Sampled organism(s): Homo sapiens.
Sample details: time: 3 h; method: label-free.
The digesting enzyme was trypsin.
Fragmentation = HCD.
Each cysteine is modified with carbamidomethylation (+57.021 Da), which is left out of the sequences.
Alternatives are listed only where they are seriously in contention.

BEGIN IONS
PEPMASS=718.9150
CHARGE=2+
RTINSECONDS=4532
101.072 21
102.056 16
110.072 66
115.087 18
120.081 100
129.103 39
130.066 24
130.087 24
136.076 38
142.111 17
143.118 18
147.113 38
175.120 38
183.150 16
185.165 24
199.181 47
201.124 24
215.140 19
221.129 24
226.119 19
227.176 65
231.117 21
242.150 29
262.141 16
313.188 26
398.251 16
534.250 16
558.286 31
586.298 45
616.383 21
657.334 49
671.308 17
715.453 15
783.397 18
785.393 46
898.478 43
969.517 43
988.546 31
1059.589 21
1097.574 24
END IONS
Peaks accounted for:
175.120 → y1 +R
586.298 → y6
657.334 → y7 +A
785.393 → y8 +Q
898.478 → y9 +L
969.517 → y10 +A
1097.574 → y11 +Q
227.176 → b2 +LL
199.181 → a2
226.119 → AGP internal
313.188 → LQA internal
101.072 → imm. Q
102.056 → imm. E
ID: LLLQALQAGPEGAR
Conf.: almost certain, 99%
Close rivals: none in contention
Modifications: none
Formula: C63H109N19O19
Theoretical neutral mass: 1435.8147 Da
Mass error: +0.5 ppm
Matched intensity: 39%
Backbone bonds with an ion: 8 of 13
Neutral mass: 1435.815 Da
Order not shown by the fragments: G9-A13